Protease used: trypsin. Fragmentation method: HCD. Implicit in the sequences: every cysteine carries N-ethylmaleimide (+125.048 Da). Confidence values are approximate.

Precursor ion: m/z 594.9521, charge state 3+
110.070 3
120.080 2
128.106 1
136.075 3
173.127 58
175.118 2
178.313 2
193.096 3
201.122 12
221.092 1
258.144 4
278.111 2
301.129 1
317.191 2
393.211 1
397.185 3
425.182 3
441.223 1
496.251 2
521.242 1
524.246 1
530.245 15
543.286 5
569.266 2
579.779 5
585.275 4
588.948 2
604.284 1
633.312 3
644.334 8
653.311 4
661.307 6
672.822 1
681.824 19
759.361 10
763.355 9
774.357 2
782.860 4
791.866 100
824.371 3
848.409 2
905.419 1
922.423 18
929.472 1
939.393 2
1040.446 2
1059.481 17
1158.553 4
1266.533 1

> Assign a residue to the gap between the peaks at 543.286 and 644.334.
Peak-to-peak difference 101.048; matches threonine (T), residue mass 101.048.

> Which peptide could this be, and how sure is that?
SLGYGFVHYDTPEAAR - 99%

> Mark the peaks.
imm(H) 110.07; imm(F) 120.08; imm(Y) 136.08; a2 173.13; y1 175.12; int. GY-CO 193.10; b2 201.12; int. GY 221.09; b3 258.14; int. GYG 278.11; int. HY 301.13; y3 317.19; int. GYGF 425.18; int. GFVH 441.22; y9-H2O++ 521.24; y9++ 530.25; y5 543.29; y10++ 579.78; precursor-H2O+++ 588.95; y6 644.33; y11++ 653.31; y12-H2O++ 672.82; y12++ 681.82; y7 759.36; y13++ 763.36; y14-H2O++ 782.86; y14++ 791.87; y15++ 848.41; y8 922.42; y9 1059.48; y10 1158.55